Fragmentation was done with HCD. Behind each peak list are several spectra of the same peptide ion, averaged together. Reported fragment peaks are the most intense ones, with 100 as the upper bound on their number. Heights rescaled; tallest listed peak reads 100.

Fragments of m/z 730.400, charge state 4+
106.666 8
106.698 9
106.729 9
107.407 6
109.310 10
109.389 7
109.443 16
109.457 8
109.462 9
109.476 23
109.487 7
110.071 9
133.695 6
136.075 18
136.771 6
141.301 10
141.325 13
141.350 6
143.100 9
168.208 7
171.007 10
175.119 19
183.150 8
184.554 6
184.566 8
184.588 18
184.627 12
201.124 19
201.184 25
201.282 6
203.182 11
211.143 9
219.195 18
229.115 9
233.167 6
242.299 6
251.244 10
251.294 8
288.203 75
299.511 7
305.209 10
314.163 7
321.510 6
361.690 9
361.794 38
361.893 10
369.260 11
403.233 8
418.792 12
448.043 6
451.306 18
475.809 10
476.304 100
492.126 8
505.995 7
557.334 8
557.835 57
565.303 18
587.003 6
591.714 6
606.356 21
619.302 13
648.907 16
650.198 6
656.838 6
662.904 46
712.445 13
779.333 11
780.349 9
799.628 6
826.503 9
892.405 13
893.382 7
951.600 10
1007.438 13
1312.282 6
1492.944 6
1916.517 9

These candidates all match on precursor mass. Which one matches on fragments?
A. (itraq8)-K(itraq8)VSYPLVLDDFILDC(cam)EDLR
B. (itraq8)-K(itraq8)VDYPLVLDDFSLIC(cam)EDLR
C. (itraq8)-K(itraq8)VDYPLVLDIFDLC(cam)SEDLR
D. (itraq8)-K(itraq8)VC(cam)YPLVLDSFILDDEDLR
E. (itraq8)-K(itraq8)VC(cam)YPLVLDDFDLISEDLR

(C)
A count of matched b and y ions gives 6 for A, 12 for B, 16 for C, 5 for D and 6 for E.

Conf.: 0.99
Ion assignments:
476.304 → b3 2+
288.203 → y2
557.835 → b4 2+
662.904 → b6 2+
606.356 → b5 2+
175.119 → y1
201.124 → LD-CO internal
136.075 → immonium Y
712.445 → b7 2+
892.405 → y7
619.302 → y5
1007.438 → y8
418.792 → b2 2+
779.333 → y6
369.260 → b1 2+
305.209 → whole tag
951.600 → b3
229.115 → LD internal
826.503 → b9 2+
211.143 → PL internal
780.349 → y6 13C
403.233 → y3
183.150 → PL-CO internal